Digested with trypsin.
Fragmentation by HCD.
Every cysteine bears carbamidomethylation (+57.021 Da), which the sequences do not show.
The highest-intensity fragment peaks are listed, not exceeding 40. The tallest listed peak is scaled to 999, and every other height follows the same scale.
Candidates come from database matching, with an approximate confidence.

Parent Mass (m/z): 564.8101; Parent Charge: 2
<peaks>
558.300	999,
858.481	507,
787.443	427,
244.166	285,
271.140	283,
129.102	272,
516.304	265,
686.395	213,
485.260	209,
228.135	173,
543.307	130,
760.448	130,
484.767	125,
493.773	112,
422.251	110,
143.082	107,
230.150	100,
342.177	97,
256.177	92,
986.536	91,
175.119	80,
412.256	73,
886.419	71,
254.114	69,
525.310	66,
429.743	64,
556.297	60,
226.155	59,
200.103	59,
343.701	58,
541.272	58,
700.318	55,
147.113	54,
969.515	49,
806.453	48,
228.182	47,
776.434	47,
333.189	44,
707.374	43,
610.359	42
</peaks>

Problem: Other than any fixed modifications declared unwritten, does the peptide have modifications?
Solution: Yes, specifically carbamylation on the N-terminus.

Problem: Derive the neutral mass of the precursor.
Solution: Multiplying (m/z − 1.00728) by 2 gives a neutral mass of 1127.606 Da.

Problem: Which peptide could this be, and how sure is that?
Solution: (+43.01)-VQATKPQASR, probability 99%

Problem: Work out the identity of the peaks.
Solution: [(558.300, "y5"), (858.481, "y8"), (787.443, "y7"), (271.140, "b2"), (686.395, "y6"), (485.260, "y9-NH3²⁺"), (484.767, "y9-H2O²⁺"), (493.773, "y9²⁺"), (143.082, "b1"), (230.150, "int TK"), (342.177, "b3"), (986.536, "y9"), (175.119, "y1"), (254.114, "b2-NH3"), (429.743, "y8²⁺"), (556.297, "parent-NH3²⁺"), (226.155, "int KP"), (200.103, "int QA"), (343.701, "y6²⁺"), (541.272, "y5-NH3"), (969.515, "y9-NH3"), (333.189, "y3")]

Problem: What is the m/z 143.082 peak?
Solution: The identity of the m/z 143.082 peak is b1: the first residue (V), charge 1+.

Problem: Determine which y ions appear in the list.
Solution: y1, y3, y5, y6, y7, y8 and y9.

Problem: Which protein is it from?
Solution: pre-rRNA 2'-O-ribose RNA methyltransferase FTSJ3 (FTSJ3, Q8IY81), residues 178 to 187.